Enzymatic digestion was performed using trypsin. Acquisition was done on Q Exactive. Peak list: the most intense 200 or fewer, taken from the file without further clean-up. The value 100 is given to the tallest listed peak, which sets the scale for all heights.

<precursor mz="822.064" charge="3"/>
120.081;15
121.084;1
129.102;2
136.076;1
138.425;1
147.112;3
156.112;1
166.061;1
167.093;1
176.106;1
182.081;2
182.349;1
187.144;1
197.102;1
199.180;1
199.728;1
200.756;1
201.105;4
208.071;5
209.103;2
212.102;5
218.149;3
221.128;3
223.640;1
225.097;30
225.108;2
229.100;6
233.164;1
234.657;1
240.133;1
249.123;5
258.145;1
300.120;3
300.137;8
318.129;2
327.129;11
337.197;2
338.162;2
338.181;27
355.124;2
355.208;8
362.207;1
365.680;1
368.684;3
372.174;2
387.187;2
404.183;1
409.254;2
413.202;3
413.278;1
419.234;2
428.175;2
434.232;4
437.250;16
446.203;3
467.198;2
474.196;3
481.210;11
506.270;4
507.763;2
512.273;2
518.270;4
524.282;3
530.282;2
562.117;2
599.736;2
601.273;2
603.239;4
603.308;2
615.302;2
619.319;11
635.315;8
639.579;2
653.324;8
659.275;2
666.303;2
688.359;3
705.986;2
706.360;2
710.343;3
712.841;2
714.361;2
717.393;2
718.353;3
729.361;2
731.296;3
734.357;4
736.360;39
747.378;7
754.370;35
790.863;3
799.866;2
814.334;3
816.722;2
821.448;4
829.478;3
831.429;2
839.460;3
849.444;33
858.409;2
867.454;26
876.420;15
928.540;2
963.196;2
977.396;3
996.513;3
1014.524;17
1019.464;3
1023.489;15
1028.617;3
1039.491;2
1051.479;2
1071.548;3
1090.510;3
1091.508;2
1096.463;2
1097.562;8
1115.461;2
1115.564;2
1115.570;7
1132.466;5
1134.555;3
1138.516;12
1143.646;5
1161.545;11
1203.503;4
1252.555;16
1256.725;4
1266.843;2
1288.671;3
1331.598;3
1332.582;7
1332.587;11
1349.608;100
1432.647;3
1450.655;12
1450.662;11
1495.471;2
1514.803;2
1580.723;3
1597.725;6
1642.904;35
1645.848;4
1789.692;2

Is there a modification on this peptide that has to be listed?
No modifications to list.

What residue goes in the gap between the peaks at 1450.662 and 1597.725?
Spacing 147.063 -> phenylalanine (F), residue mass 147.068.

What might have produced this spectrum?
SHIVSETIFTPNDFEQTYHAK [99%]

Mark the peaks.
y1 at 147.112, y2 at 218.149, y3 at 355.208, y4 at 518.270, y5 at 619.319, y6 at 747.378, y7 at 876.420, y8 at 1023.489, y9 at 1138.516, y10 at 1252.555, y11 at 1349.608, y12 at 1450.662, y13 at 1597.725, b2 at 225.097, b3 at 338.181, b4 at 437.250, b5 at 524.282, b6 at 653.324, b7 at 754.370, b8 at 867.454, b8²⁺ at 434.232, b9 at 1014.524, b9²⁺ at 507.763, b10 at 1115.570, y1-H2O at 129.102, y3-H2O at 337.197, y6-H2O at 729.361, y6-NH3²⁺ at 365.680, y7-H2O at 858.409, y11-H2O at 1331.598, y11-NH3 at 1332.587, y11-H2O²⁺ at 666.303, y12-H2O at 1432.647, b5-H2O at 506.270, b6-H2O at 635.315, b7-H2O at 736.360, b7-H2O²⁺ at 368.684, b8-H2O at 849.444, b9-H2O at 996.513, b10-H2O at 1097.562, b13-NH3²⁺ at 712.841, a2 at 197.102, a4 at 409.254, a8 at 839.460, int(HA) at 209.103, int(PN) at 212.102, int(FT-CO) at 221.128, int(FT) at 249.123, int(SET-H2O) at 300.120, int(SET) at 318.129, int(PND) at 327.129, int(TIF) at 362.207, int(TPND) at 428.175, int(PNDF) at 474.196, int(PNDFE) at 603.239, int(PNDFEQ) at 731.296, immonium F at 120.081, immonium Y at 136.076, immonium F isotope at 121.084

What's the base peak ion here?
The ion observed at m/z 1349.608 is y11. It represents the last 11 residues (PNDFEQTYHAK), charge 1+.

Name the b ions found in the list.
b2, b3, b4, b5, b6, b7, b8, b9 and b10.

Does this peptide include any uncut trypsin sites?
No missed sites.

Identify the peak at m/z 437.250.
m/z: 437.250 | Ion: b4 | Description: the first 4 residues (SHIV), charge 1+